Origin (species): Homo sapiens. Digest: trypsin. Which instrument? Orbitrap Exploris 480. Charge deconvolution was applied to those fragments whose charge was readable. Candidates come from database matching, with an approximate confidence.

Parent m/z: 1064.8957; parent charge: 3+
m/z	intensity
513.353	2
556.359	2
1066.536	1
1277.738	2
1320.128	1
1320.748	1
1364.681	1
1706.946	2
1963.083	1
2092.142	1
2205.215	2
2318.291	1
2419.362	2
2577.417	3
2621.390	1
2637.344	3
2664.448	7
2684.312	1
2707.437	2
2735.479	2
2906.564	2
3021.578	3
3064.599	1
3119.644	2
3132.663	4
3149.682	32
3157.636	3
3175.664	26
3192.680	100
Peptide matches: not identified
Measured neutral mass: 3191.665 Da